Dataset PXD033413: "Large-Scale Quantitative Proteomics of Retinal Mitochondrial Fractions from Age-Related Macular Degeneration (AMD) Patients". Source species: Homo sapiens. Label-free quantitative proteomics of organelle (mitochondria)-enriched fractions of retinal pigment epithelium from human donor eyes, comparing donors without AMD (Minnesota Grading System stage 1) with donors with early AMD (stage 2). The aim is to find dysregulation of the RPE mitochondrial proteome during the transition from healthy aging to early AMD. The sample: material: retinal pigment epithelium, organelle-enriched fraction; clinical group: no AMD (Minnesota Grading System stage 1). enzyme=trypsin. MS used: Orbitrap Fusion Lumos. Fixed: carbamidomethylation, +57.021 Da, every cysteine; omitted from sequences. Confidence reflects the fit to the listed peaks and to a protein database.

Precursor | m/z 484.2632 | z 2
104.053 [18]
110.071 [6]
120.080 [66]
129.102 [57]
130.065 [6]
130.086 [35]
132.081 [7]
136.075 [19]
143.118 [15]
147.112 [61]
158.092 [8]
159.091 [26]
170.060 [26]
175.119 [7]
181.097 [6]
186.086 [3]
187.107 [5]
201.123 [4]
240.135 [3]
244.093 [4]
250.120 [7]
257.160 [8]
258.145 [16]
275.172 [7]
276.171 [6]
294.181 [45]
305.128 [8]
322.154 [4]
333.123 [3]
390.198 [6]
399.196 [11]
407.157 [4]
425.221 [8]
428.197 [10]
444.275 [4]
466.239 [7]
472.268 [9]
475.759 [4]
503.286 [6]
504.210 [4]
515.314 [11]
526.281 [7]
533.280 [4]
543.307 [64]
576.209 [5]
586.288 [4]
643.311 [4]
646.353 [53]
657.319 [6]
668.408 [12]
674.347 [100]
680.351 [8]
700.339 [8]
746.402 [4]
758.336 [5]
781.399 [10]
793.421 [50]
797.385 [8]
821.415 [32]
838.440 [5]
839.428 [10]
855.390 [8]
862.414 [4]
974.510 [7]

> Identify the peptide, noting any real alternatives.
* RAMLAMFK, 0.98

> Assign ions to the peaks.
147.112 y1, 294.181 y2, 425.221 y3, 472.268 b4, 543.307 b5, 674.347 b6, 821.415 b7, 129.102 y1-18, 130.086 y1-17, 276.171 y2-18, 526.281 b5-17, 657.319 b6-17, 444.275 a4, 515.314 a5, 646.353 a6, 793.421 a7, 104.053 M immonium, 120.080 F immonium

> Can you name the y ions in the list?
y1, y2 and y3.

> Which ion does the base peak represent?
m/z 674.347: b6, the first 6 residues (RAMLAM), charge 1+.

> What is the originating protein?
Visual pigment-like receptor peropsin (RRH, O14718), residues 303 to 310.

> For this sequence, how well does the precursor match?
Referenced to the computed m/z of 484.2644, the error is -2.5 ppm.